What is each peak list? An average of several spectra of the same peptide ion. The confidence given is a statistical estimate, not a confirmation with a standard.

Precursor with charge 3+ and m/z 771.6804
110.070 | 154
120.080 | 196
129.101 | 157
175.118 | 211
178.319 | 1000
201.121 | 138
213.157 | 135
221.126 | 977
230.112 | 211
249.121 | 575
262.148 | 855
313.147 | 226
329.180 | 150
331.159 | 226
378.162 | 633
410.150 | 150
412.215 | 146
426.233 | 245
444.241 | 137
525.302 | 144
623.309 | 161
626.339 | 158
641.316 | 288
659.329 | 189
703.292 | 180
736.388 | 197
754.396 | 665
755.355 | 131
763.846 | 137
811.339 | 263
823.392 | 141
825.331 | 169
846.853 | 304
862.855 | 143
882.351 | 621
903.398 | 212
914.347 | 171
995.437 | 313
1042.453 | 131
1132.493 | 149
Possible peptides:
1. TFEVL[+31.9898]ATNGDTHLGGEDFDSR (90%)
Elemental formula: C97H145N27O39 | Calculated monoisotopic mass: 2312.0193 Da | Explained intensity: 44% | Bonds covered: 9 of 20 | Taxon: Escherichia coli | Order not shown by the fragments: T1-F2, V4-N8, G9-T11, G15-D19
Peaks accounted for: imm. H = 110.070 | imm. F = 120.080 | y1 = 175.118 | a2 = 221.126 | b2 = 249.121 | y2 = 262.148 | b3 = 378.162 | y13 2+ = 703.292 | y7 = 825.331 | y8 = 882.351 | y9 = 995.437 | y10 = 1132.493

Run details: Sample organism: Escherichia coli. Fragmentation method: HCD.